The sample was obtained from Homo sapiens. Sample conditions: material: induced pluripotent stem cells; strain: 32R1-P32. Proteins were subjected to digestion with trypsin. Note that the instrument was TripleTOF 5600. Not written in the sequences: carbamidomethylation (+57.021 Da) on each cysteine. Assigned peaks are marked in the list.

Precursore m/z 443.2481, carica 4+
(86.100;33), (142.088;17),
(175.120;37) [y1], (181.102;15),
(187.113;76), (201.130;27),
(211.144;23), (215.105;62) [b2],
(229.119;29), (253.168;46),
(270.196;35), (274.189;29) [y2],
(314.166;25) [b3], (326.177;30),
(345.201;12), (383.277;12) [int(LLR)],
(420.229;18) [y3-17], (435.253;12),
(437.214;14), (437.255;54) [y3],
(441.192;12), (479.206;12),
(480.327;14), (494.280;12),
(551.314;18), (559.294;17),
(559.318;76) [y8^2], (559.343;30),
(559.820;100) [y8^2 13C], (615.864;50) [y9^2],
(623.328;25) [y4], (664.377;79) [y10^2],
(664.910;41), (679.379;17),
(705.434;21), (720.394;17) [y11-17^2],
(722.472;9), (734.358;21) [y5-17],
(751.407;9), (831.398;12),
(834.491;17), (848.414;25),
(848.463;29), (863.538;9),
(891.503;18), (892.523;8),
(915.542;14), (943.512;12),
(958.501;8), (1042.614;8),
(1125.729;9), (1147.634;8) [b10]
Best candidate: DVVEPLLRPQWYVR, 99%
Modifications: none
Calculated mass: 1768.9624 Da
Error: +0.5 ppm
Share of listed intensity explained: 45%
Bonds covered: 9 of 13
Organism: Homo sapiens
Precursor neutral mass: 1768.963 Da